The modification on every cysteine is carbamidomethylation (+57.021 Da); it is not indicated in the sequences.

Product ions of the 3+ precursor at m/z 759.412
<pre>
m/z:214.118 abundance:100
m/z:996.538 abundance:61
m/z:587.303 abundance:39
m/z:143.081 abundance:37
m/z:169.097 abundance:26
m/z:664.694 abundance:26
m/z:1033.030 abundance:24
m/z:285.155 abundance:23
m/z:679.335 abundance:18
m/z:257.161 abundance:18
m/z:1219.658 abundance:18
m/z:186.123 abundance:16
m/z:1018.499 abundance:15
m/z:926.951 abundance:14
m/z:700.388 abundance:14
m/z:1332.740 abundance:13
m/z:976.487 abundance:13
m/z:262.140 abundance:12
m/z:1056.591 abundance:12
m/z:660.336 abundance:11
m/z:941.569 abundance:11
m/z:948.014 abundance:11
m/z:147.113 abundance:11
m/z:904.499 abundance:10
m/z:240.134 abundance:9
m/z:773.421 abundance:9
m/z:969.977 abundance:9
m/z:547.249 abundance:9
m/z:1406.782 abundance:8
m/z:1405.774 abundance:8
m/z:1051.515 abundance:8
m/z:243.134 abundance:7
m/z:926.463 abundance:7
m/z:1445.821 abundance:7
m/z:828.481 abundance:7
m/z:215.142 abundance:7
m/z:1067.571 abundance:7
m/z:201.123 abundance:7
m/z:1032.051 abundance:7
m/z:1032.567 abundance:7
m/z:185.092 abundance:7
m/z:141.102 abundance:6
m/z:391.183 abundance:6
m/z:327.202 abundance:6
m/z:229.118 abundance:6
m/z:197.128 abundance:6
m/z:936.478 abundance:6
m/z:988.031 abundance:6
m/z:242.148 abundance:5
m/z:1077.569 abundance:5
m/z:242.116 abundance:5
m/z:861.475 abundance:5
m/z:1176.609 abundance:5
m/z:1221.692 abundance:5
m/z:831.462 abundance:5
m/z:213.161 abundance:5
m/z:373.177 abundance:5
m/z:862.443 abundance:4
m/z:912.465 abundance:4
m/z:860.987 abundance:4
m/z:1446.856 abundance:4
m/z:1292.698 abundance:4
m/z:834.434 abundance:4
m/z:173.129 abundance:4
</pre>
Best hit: AAAAPSSFQLLYDLKLPVEDK
Confidence: 99%
Also possible: none
PTMs: none
Chemical formula: C105H166N24O32
Intensity explained: 69%
Protein match: C-1-tetrahydrofolate synthase, cytoplasmic (MTHFD1, A4FUD0)
Position in protein: 805-825
Order not shown by the fragments: F8-Q9, P17-V18
Labelled peaks:
* 147.113 = y1+
* 262.140 = y2+
* 391.183 = y3+
* 587.303 = y5+
* 700.388 = y6+
* 828.481 = y7+
* 941.569 = y8+
* 1056.591 = y9+
* 1219.658 = y10+
* 1332.740 = y11+
* 1445.821 = y12+
* 860.987 = y14++
* 904.499 = y15++
* 948.014 = y16++
* 996.538 = y17++
* 1032.051 = y18++
* 1067.571 = y19++
* 143.081 = b2+
* 214.118 = b3+
* 285.155 = b4+
* 373.177 = y3-H2O+
* 988.031 = y17-NH3++
* 926.463 = b10-H2O+
* 186.123 = a3+
* 257.161 = a4+
* 141.102 = internal-AP-CO
* 169.097 = internal-AP
* 185.092 = internal-PS
* 197.128 = internal-PV
* 201.123 = internal-DL-CO
* 229.118 = internal-DL
* 240.134 = internal-AAP
* 242.148 = internal-QL
* 547.249 = internal-PSSFQ
* 660.336 = internal-PSSFQL

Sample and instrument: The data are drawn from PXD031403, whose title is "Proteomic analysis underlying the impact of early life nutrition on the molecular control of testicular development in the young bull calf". Sample: Bos taurus. Conditions of this sample: material: testes parenchyma. Digestion of the proteins employed trypsin. The instrument was Q Exactive, and the fragmentation method was HCD.